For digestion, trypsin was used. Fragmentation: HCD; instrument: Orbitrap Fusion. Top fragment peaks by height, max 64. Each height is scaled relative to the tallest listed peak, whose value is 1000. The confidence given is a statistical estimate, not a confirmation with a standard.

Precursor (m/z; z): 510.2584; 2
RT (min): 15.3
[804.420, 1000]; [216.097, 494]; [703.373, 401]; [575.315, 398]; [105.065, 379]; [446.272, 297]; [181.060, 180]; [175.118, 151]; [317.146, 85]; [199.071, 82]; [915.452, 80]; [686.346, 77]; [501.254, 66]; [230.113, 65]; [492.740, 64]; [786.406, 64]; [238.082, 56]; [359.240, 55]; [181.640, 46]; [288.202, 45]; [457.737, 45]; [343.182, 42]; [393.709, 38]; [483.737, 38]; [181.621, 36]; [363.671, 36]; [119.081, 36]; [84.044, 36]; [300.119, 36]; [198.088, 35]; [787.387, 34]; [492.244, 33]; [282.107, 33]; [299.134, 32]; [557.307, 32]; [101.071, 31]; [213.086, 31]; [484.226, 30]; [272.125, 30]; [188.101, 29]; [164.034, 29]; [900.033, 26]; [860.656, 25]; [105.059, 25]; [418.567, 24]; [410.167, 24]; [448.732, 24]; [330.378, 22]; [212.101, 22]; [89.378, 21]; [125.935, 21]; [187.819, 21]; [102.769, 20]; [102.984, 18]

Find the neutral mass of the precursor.
1018.502 Da [(m/z − 1.00728) × 2].

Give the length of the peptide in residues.
Length: 9 residues.

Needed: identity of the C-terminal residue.
R, that is, arginine.

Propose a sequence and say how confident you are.
SQTQESAIR, near certain

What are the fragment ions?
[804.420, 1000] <y7>; [216.097, 494] <b2>; [703.373, 401] <y6>; [575.315, 398] <y5>; [105.065, 379] <none>; [446.272, 297] <y4>; [181.060, 180] <none>; [175.118, 151] <y1>; [317.146, 85] <b3>; [199.071, 82] <b2-NH3>; [915.452, 80] <y8-NH3>; [686.346, 77] <y6-NH3>; [501.254, 66] <precursor-H2O^2>; [230.113, 65] <int QT>; [492.740, 64] <none>; [786.406, 64] <y7-H2O>; [238.082, 56] <none>; [359.240, 55] <y3>; [181.640, 46] <none>; [288.202, 45] <y2>; [457.737, 45] <y8-H2O^2>; [343.182, 42] <y6-H2O^2>; [393.709, 38] <y7-H2O^2>; [483.737, 38] <none>; [181.621, 36] <none>; [363.671, 36] <none>; [119.081, 36] <none>; [84.044, 36] <immonium E-H2O>; [300.119, 36] <b3-NH3>; [198.088, 35] <b2-H2O>; [787.387, 34] <y7-NH3>; [492.244, 33] <none>; [282.107, 33] <none>; [299.134, 32] <b3-H2O>; [557.307, 32] <y5-H2O>; [101.071, 31] <immonium Q>; [213.086, 31] <none>; [484.226, 30] <none>; [272.125, 30] <none>; [188.101, 29] <a2>; [164.034, 29] <none>; [900.033, 26] <none>; [860.656, 25] <none>; [105.059, 25] <none>; [418.567, 24] <none>; [410.167, 24] <none>; [448.732, 24] <none>; [330.378, 22] <none>; [212.101, 22] <int QT-H2O>; [89.378, 21] <none>; [125.935, 21] <none>; [187.819, 21] <none>; [102.769, 20] <none>; [102.984, 18] <none>

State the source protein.
ATP-dependent Clp protease proteolytic subunit 4, chloroplastic (CLPP4, Q94B60), residues 66 to 74 (shared; other genes: 1).

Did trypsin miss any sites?
Count: 0.

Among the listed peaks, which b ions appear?
b2 and b3.

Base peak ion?
Ion: y7. m/z: 804.420. Corresponds to the last 7 residues (TQESAIR), charge 1+.